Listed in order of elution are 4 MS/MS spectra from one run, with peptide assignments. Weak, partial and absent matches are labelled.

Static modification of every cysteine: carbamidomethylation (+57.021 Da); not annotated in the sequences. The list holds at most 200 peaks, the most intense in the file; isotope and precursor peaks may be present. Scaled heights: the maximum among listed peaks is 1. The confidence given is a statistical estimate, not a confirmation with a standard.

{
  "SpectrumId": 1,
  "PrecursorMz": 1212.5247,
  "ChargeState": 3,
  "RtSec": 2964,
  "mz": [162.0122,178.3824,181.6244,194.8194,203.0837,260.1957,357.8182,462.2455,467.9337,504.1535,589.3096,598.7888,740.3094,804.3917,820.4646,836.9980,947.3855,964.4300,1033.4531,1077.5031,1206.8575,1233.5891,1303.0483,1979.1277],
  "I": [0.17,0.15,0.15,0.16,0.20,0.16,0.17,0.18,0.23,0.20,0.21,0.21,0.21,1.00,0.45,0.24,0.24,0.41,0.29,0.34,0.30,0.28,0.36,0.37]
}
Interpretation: AMAQEKDEQPEAGGCTHASEQM(ox)GVLCPTGCELK
Certainty: toss-up, 60%
Other possibilities: -
Peak annotations:
260.1957 → y2
804.3917 → y7
1077.5031 → y9
1233.5891 → y11
1303.0483 → y24²⁺
203.0837 → b2
947.3855 → y8-NH3

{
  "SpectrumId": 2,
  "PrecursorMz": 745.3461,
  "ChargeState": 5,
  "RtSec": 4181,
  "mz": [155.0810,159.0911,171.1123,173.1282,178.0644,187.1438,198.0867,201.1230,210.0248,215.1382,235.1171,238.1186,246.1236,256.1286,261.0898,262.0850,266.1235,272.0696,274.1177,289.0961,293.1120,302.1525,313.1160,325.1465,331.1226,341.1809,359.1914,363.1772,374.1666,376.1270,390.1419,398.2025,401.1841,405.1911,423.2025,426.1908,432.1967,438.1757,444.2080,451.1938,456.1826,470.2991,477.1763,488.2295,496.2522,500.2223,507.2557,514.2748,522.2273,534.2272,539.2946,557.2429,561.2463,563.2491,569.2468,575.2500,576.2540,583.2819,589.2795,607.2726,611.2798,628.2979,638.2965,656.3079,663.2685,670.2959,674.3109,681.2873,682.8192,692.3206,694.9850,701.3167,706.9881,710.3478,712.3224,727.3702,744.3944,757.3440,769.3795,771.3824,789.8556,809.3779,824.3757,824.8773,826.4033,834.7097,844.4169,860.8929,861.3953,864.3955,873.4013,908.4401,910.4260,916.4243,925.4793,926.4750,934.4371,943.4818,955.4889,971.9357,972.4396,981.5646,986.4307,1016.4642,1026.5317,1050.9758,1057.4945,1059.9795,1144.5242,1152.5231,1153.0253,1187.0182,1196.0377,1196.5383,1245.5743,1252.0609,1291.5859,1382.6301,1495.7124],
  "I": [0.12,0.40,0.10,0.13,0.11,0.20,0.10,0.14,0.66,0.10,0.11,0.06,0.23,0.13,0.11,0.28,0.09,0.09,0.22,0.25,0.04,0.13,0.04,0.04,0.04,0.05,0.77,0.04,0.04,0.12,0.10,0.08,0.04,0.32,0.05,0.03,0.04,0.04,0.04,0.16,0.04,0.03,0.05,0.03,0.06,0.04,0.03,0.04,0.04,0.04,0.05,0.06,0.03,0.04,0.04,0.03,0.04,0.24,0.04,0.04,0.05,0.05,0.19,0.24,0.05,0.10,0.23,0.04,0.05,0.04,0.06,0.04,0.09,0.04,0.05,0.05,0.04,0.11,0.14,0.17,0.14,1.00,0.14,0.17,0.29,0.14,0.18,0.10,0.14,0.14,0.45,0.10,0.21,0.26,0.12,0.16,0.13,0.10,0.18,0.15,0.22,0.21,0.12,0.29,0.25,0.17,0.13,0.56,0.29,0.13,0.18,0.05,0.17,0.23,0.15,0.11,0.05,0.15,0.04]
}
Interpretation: GPTSMTVLGVTCQSWSAQSPHQHTSFTPESHPDK
Certainty: near certain, 99%
Other possibilities: -
PTMs: only the fixed ones
Explained intensity: 61%
Cleavages seen: 20 of 33
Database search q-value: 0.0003
Taxon: Salmo salar
Peak annotations:
359.1914 → y3
496.2522 → y4
583.2819 → y5
712.3224 → y6
809.3779 → y7
405.1911 → y7²⁺
910.4260 → y8
1057.4945 → y9
1144.5242 → y10
1245.5743 → y11
1382.6301 → y12
824.3757 → y14²⁺
916.4243 → y16²⁺
611.2798 → y16³⁺
1152.5231 → y20²⁺
1196.0377 → y21²⁺
155.0810 → b2
256.1286 → b3
575.2500 → b6
674.3109 → b7
844.4169 → b9
943.4818 → b10
341.1809 → y3-H2O
682.8192 → y12-H2O²⁺
864.3955 → y15-NH3²⁺
971.9357 → y17-NH3²⁺
1050.9758 → y19-NH3²⁺
1187.0182 → y21-H2O²⁺
238.1186 → b3-H2O
325.1465 → b4-H2O
456.1826 → b5-H2O
557.2429 → b6-H2O
656.3079 → b7-H2O
769.3795 → b8-H2O
826.4033 → b9-H2O
925.4793 → b10-H2O
1026.5317 → b11-H2O
171.1123 → internal LG
173.1282 → internal TV-CO
201.1230 → internal TV
235.1171 → internal PH
246.1236 → internal SW-CO
262.0850 → internal TC
266.1235 → internal HQ
274.1177 → internal SW
289.0961 → internal CQ
363.1772 → internal PHQ
374.1666 → internal SAQS
376.1270 → internal CQS
390.1419 → internal TCQ
451.1938 → internal PESH
477.1763 → internal TCQS
663.2685 → internal PESHPD
159.0911 → W immonium
824.8773 → y14²⁺ 13C
972.4396 → y17-NH3²⁺ 13C
1153.0253 → y20²⁺ 13C
1196.5383 → y21²⁺ 13C

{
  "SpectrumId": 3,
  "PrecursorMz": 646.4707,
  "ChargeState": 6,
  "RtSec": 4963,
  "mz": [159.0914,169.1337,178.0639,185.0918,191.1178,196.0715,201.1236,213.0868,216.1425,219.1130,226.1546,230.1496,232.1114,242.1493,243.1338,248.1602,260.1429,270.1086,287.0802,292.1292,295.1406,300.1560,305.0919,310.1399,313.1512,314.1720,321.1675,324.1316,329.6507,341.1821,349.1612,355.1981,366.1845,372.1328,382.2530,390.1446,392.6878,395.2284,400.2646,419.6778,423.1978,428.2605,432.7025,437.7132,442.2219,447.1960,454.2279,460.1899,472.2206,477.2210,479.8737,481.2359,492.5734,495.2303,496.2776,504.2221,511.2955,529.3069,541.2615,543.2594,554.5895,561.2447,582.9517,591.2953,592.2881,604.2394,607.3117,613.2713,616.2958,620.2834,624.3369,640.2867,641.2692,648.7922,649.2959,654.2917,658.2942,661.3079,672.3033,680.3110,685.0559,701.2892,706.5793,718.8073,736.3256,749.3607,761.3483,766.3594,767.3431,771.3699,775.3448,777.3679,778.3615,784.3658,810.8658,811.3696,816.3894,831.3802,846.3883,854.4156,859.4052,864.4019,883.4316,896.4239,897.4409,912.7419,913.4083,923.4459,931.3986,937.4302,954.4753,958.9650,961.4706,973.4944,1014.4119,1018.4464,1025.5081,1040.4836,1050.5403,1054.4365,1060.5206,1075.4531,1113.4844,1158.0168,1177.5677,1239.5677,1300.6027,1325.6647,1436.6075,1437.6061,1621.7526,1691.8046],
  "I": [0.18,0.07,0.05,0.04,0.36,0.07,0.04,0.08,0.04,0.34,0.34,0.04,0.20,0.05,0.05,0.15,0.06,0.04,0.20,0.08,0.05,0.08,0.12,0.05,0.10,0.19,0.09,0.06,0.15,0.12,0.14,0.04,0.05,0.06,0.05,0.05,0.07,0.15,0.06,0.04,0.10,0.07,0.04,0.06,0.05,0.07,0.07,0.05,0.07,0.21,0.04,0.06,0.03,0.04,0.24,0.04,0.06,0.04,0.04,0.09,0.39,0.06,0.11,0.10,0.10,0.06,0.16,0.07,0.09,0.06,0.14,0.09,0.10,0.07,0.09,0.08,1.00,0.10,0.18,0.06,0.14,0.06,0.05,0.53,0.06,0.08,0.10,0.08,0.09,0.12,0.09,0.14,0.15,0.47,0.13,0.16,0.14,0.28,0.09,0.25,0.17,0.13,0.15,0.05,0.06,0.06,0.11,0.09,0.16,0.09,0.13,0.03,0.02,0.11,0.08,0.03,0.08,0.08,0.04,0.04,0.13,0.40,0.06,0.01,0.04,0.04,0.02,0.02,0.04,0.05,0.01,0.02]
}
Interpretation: GSCVEAMKPDPKPDGLSEHYDVHADIAAVCQTFTK
Certainty: very likely, 90%
Other possibilities: -
PTMs: only the fixed ones
Explained intensity: 25%
Cleavages seen: 13 of 34
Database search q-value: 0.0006
Taxon: Salmo salar
Peak annotations:
248.1602 → y2
395.2284 → y3
496.2776 → y4
624.3369 → y5
784.3658 → y6
392.6878 → y6²⁺
883.4316 → y7
442.2219 → y7²⁺
954.4753 → y8
1025.5081 → y9
305.0919 → b3
604.2394 → b6
1075.4531 → b10
1300.6027 → b12
912.7419 → b25³⁺
230.1496 → y2-H2O
607.3117 → y5-NH3
766.3594 → y6-H2O
767.3431 → y6-NH3
287.0802 → b3-H2O
242.1493 → internal AAV
270.1086 → internal PDG
300.1560 → internal VEA
310.1399 → internal PDP
324.1316 → internal HAD
341.1821 → internal KPD
372.1328 → internal CQT-H2O
390.1446 → internal CQT
423.1978 → internal DVHA
460.1899 → internal CVEA
472.2206 → internal MKPD

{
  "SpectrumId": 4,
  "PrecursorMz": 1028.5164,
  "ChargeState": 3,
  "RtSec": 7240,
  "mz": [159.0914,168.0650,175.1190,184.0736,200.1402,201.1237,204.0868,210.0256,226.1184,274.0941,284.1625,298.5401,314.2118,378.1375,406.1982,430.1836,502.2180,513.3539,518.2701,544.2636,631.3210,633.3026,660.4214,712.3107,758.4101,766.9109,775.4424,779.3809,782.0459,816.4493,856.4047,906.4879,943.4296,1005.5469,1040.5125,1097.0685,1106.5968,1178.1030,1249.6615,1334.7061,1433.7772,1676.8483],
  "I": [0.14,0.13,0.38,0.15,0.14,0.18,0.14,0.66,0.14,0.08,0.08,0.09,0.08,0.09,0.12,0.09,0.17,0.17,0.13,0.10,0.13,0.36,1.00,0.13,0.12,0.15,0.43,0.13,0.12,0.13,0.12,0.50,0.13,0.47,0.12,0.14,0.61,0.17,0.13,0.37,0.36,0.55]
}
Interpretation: VGSEENIYLESSVGGEVDLTVMDFPLKR
Certainty: very likely, 90%
Other possibilities: -
PTMs: none
Explained intensity: 62%
Cleavages seen: 12 of 27
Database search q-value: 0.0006
Taxon: Salmo salar
Peak annotations:
175.1190 → y1
513.3539 → y4
660.4214 → y5
775.4424 → y6
906.4879 → y7
1005.5469 → y8
1106.5968 → y9
1334.7061 → y11
1433.7772 → y12
1676.8483 → y15
1178.1030 → y21²⁺
502.2180 → b5
200.1402 → y3-NH3²⁺
758.4101 → y6-NH3
226.1184 → b3-H2O
712.3107 → b7-NH3
201.1237 → internal TV
406.1982 → internal YLE

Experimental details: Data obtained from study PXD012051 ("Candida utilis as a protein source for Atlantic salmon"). Derived from Salmo salar. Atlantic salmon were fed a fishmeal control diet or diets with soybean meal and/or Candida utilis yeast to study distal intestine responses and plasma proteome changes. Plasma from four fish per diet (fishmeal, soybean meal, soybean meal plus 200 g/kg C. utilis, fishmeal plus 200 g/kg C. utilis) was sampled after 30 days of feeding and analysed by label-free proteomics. Peptides were produced with trypsin as the protease. These spectra were measured on Q Exactive.